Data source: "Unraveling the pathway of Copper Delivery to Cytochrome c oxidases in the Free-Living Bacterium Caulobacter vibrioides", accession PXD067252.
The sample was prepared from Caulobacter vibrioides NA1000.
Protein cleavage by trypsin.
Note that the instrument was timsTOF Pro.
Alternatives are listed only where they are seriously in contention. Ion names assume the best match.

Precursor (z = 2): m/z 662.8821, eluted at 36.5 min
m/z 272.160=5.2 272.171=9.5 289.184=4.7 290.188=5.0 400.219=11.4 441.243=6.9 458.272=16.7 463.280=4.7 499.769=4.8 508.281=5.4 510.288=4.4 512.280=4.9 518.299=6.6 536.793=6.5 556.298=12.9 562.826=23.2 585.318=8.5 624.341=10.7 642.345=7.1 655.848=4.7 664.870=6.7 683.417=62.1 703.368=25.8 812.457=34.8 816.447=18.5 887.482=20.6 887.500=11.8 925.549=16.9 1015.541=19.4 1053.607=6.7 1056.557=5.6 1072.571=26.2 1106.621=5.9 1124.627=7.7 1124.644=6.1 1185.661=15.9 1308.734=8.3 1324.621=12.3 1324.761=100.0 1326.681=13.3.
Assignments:
b3: 272.16
b4: 400.22
y4-NH3: 441.24
y4: 458.27
y8^2: 463.28
y9-H2O^2: 518.30
y10^2: 562.83
b6-H2O: 624.34
b6: 642.35
y6: 683.42
y7: 812.46
y8: 925.55
y9: 1053.61
y10-H2O: 1106.62
y10: 1124.64
precursor: 1324.76
Ranking:
  SIAQIEPKPVSR (99%)
PTMs: none | Mass error: -1.1 ppm | Bond coverage: 6 of 11 | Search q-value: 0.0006 | Organism: Caulobacter vibrioides | Neutral mass: 1323.750 Da | Peptide ends: one end was not made by the enzyme